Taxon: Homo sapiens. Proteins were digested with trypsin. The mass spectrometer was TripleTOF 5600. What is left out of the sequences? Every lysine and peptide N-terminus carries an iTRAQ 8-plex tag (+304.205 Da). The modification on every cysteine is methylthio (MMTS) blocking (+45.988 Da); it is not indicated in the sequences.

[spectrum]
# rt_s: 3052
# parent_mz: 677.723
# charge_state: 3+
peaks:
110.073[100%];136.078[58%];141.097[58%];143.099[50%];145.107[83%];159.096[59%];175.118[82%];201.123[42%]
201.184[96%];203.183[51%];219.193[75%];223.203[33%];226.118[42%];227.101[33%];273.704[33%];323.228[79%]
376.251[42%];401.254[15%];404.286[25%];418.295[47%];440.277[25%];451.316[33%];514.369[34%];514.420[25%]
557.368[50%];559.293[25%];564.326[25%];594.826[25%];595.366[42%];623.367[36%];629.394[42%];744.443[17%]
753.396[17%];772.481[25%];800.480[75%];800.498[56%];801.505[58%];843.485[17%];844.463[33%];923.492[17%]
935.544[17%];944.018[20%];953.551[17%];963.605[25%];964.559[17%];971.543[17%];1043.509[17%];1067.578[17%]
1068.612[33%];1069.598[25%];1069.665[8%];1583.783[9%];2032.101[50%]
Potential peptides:
1. RLPEYPQVDDLLLR (prob. 98%)
Elemental formula: C85[13C]7H151N24[15N]O26
Explained intensity: 21%
Bond coverage: 7 of 13
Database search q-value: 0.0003
Species: Homo sapiens
Order not shown by the fragments: R1-E4, V8-D9
Interpreted peaks: y1 = 175.12, y4 = 514.37, y5 = 629.39, y7 = 843.49, y8 = 971.54, y9 = 1068.61, b4 = 800.50, b7^2+ = 594.83, y8-H2O = 953.55, b2-NH3 = 557.37, imm. Y = 136.08